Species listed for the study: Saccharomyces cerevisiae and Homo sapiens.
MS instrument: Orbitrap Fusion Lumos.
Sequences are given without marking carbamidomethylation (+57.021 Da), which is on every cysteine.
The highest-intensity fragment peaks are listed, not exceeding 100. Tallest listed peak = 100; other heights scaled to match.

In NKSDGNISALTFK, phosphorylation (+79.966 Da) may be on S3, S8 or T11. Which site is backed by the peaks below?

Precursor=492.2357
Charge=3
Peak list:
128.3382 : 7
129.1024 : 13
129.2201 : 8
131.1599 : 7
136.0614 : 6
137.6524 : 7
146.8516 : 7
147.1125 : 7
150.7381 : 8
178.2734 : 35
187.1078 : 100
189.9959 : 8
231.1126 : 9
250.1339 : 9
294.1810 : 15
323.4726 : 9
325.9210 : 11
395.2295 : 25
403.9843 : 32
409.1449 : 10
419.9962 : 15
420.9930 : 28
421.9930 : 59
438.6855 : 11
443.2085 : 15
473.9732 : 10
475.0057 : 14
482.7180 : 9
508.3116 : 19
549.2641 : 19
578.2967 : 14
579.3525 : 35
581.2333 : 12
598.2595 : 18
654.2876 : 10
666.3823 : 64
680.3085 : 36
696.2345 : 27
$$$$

The residue carrying it is S3: NKS(ph)DGNISALTFK. Ion evidence (y6+ at 666.3823 and b6+ at 696.2345) fits S3, not S8. Ion(s) y5+ at 579.3525, y6+ at 666.3823 and b6+ at 696.2345: match for S3, no match for T11.

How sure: high
Labelled peaks:
129.1024,y1-H2O+
147.1125,y1+
294.1810,y2+
395.2295,y3+
508.3116,y4+
579.3525,y5+
598.2595,b6-H3PO4+
666.3823,y6+
696.2345,b6+